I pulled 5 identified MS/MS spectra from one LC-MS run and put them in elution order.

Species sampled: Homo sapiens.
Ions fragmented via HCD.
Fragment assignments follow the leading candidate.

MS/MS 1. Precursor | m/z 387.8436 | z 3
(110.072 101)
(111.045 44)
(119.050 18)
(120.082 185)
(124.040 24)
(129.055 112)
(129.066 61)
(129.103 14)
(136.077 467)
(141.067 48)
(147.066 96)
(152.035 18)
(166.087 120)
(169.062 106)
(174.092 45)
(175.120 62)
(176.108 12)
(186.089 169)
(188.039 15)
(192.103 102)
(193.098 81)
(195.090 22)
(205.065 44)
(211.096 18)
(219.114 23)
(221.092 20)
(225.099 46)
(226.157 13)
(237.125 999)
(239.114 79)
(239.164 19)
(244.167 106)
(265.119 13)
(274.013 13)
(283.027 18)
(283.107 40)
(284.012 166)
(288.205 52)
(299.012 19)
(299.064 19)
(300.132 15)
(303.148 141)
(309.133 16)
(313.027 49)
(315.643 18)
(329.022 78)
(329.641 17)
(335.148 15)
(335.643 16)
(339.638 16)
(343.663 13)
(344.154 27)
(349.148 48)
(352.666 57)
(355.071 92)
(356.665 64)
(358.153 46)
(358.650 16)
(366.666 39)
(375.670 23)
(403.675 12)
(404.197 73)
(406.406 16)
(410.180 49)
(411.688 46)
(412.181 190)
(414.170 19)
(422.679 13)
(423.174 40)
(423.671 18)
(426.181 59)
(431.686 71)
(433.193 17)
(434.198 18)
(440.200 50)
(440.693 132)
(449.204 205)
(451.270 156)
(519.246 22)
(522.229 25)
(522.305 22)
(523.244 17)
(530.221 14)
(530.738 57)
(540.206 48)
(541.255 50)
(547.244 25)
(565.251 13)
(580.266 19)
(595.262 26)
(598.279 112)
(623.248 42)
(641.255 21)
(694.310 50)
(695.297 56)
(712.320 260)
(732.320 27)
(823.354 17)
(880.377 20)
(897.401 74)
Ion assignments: 166.087 -> y1 +F | 303.148 -> y2 +H | 404.197 -> y3 +T | 541.255 -> y4 +H | 598.279 -> y5 +G | 712.320 -> y6 +N | 356.665 -> y6²⁺ | 897.401 -> y8 +GQ | 449.204 -> y8²⁺ | 530.738 -> y9²⁺ +Y | 265.119 -> b2 +TY | 523.244 -> y4-H2O | 580.266 -> y5-H2O | 694.310 -> y6-H2O | 695.297 -> y6-NH3 | 823.354 -> y7-NH3 | 411.688 -> y7-H2O²⁺ | 412.181 -> y7-NH3²⁺ | 880.377 -> y8-NH3 | 440.200 -> y8-H2O²⁺ | 440.693 -> y8-NH3²⁺ | 522.229 -> y9-NH3²⁺ | 237.125 -> a2 | 186.089 -> int. GQ | 193.098 -> int. YG-CO | 195.090 -> int. GH | 221.092 -> int. YG | 239.114 -> int. HT | 300.132 -> int. GQN | 309.133 -> int. NGH | 410.180 -> int. NGHT | 110.072 -> immonium H | 120.082 -> immonium F | 136.077 -> immonium Y
Top candidate: TYGQNGHTHF [very high]
Theoretical neutral mass: 1160.4999 Da

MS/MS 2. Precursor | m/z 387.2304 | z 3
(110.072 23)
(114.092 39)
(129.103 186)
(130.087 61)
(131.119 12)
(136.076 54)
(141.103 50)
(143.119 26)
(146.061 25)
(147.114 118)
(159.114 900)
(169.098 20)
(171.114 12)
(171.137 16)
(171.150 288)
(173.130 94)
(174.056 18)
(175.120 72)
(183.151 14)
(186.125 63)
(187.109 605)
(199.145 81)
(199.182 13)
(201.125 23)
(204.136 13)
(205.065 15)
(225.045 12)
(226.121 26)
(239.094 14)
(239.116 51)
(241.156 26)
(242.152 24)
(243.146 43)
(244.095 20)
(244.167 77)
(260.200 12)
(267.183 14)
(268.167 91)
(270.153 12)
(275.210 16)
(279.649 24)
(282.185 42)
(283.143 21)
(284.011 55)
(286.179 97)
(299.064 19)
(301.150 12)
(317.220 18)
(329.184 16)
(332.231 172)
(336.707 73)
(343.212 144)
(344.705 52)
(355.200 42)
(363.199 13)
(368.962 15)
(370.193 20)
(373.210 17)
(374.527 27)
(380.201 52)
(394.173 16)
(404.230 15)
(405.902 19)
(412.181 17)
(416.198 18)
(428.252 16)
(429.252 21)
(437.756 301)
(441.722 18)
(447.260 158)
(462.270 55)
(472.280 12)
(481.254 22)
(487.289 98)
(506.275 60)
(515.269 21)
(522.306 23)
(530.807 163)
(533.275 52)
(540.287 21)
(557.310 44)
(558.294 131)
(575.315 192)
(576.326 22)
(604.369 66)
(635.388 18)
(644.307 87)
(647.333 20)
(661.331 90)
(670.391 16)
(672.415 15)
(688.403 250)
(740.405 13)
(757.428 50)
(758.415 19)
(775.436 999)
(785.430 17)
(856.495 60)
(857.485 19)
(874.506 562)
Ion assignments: 147.114 -> y1 +K | 275.210 -> y2 +K | 332.231 -> y3 +G | 447.260 -> y4 +D | 575.315 -> y5 +Q | 688.403 -> y6 +L | 344.705 -> y6²⁺ | 775.436 -> y7 +S | 874.506 -> y8 +V | 437.756 -> y8²⁺ | 487.289 -> y9²⁺ +V | 530.807 -> y10²⁺ +S | 187.109 -> b2 +VS | 286.179 -> b3 +V | 472.280 -> b5 +VS | 129.103 -> y1-H2O | 130.087 -> y1-NH3 | 429.252 -> y4-H2O | 557.310 -> y5-H2O | 558.294 -> y5-NH3 | 279.649 -> y5-NH3²⁺ | 670.391 -> y6-H2O | 757.428 -> y7-H2O | 758.415 -> y7-NH3 | 856.495 -> y8-H2O | 857.485 -> y8-NH3 | 169.098 -> b2-H2O | 268.167 -> b3-H2O | 159.114 -> a2 | 171.150 -> int. VV-CO | 173.130 -> int. SL-CO | 186.125 -> int. GK | 199.145 -> int. VV | 201.125 -> int. SL | 242.152 -> int. LQ | 244.095 -> int. QD | 329.184 -> int. SLQ | 373.210 -> int. SVVS | 428.252 -> int. VSLQ
Top candidate: VSVVSLQDGKK [very high]
Theoretical neutral mass: 1158.6608 Da

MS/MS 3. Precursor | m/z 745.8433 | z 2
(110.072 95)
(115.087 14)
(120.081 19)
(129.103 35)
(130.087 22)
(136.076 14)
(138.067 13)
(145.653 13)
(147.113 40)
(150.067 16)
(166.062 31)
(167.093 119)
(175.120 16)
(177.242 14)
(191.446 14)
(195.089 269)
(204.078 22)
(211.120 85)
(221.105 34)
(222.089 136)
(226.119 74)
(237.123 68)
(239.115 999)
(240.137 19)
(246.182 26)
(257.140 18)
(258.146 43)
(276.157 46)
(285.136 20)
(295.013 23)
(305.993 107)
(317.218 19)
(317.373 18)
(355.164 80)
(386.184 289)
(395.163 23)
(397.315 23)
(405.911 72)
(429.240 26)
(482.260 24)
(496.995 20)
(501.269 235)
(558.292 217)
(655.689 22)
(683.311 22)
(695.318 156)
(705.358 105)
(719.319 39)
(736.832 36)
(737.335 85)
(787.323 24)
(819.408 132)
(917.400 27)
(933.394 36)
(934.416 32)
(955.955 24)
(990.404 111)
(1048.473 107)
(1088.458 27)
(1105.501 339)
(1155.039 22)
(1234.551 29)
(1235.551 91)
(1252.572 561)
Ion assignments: 147.113 -> y1 +K | 276.157 -> y2 +E | 501.269 -> y4 +PQ | 558.292 -> y5 +G | 705.358 -> y6 +F | 819.408 -> y7 +N | 934.416 -> y8 +D | 1048.473 -> y9 +N | 1105.501 -> y10 +G | 1252.572 -> y11 +F | 695.318 -> y12²⁺ +H | 239.115 -> b2 +TH | 386.184 -> b3 +F | 933.394 -> b8 | 990.404 -> b9 +G | 129.103 -> y1-H2O | 130.087 -> y1-NH3 | 258.146 -> y2-H2O | 917.400 -> y8-NH3 | 1088.458 -> y10-NH3 | 1234.551 -> y11-H2O | 1235.551 -> y11-NH3 | 221.105 -> b2-H2O | 211.120 -> a2 | 736.832 -> parent-H2O²⁺ | 737.335 -> parent-NH3²⁺ | 226.119 -> int. PQ | 257.140 -> int. HF-CO | 285.136 -> int. HF | 355.164 -> int. PQE | 110.072 -> immonium H | 120.081 -> immonium F
Top candidate: THFGNDNFGPQEK [very high]
Theoretical neutral mass: 1489.6586 Da

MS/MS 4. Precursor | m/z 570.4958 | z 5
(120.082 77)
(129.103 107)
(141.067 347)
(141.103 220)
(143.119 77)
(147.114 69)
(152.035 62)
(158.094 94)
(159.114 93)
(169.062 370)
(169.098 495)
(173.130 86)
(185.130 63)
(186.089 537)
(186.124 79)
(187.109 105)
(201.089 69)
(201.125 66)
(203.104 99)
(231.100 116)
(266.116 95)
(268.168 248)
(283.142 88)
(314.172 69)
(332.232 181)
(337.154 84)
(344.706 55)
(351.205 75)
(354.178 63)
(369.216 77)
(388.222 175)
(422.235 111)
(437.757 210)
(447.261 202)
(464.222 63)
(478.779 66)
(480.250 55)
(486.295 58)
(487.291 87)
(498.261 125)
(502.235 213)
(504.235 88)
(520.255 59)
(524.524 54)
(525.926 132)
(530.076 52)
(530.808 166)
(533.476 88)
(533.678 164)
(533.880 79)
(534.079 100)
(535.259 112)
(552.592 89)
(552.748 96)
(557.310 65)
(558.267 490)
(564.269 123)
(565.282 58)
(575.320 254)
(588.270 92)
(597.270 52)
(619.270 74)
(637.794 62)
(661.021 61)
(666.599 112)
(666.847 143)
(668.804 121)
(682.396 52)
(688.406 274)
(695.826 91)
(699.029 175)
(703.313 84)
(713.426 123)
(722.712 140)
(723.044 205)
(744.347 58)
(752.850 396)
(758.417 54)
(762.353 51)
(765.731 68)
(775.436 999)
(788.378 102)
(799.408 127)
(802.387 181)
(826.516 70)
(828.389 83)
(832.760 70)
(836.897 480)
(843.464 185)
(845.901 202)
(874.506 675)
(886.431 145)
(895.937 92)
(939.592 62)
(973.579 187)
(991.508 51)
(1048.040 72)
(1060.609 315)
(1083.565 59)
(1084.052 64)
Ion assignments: 147.114 -> y1 +K | 332.232 -> y3 +GK | 447.261 -> y4 +D | 575.320 -> y5 +Q | 688.406 -> y6 +L | 344.706 -> y6²⁺ | 775.436 -> y7 +S | 388.222 -> y7²⁺ | 874.506 -> y8 +V | 437.757 -> y8²⁺ | 973.579 -> y9 +V | 487.291 -> y9²⁺ | 1060.609 -> y10 +S | 530.808 -> y10²⁺ | 1048.040 -> y19²⁺ | 699.029 -> y19³⁺ | 1083.565 -> y20²⁺ +A | 722.712 -> y20³⁺ | 799.408 -> y22³⁺ +TE | 533.476 -> y25⁵⁺ +PAV | 186.089 -> b2 +AN | 283.142 -> b3 +P | 354.178 -> b4 +A | 129.103 -> y1-H2O | 557.310 -> y5-H2O | 758.417 -> y7-NH3 | 478.779 -> y9-NH3²⁺ | 169.062 -> b2-NH3 | 266.116 -> b3-NH3 | 337.154 -> b4-NH3 | 158.094 -> a2 | 141.103 -> int. PA-CO | 159.114 -> int. VS-CO | 169.098 -> int. PA | 173.130 -> int. VT-CO | 186.124 -> int. GK | 187.109 -> int. VS | 201.089 -> int. EA | 201.125 -> int. VT | 203.104 -> int. TE-CO | 231.100 -> int. TE | 268.168 -> int. PAV | 369.216 -> int. PAVT | 498.261 -> int. PAVTE | 120.082 -> immonium F | 533.678 -> y25⁵⁺ iso1 | 533.880 -> y25⁵⁺ iso2 | 534.079 -> y25⁵⁺ iso3 | 723.044 -> y20³⁺ iso1
Top candidate: ANPAVTEAN[+0.9840]GHIHFDNVSVVSLQDGKK [high] or ANPAVTEANGHIHFDN[+0.9840]VSVVSLQDGKK [very low]
Theoretical neutral mass: 2847.4151 Da

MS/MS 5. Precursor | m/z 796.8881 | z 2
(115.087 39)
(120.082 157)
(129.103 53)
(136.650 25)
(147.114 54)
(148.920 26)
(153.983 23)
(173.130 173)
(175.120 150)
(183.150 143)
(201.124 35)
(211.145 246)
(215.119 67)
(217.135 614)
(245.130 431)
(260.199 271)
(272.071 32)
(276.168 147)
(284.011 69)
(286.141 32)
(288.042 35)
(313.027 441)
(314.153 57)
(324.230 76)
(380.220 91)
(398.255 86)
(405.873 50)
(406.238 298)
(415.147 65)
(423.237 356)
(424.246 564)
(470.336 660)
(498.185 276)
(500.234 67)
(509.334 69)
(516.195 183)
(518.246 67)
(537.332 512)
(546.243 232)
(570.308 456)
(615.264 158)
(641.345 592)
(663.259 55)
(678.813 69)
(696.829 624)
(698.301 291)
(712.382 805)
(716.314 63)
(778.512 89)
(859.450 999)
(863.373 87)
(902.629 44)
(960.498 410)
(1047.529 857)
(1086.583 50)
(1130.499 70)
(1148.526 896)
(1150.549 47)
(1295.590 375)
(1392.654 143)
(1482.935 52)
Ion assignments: 175.120 -> y1 +R | 276.168 -> y2 +T | 423.237 -> y3 +F | 570.308 -> y4 +F | 641.345 -> y5 +A | 712.382 -> y6 +A | 859.450 -> y7 +F | 960.498 -> y8 +T | 1047.529 -> y9 +S | 546.243 -> b4 | 615.264 -> b5-H2O | 716.314 -> b6-H2O | 863.373 -> b7-H2O | 211.145 -> a2 | 518.246 -> a4 | 217.135 -> int. PF-CO | 245.130 -> int. PF | 120.082 -> immonium F
Top candidate: [+42.0106]-VPFC[+57.0215]STFAAFFTR [very high]
Theoretical neutral mass: 1591.7493 Da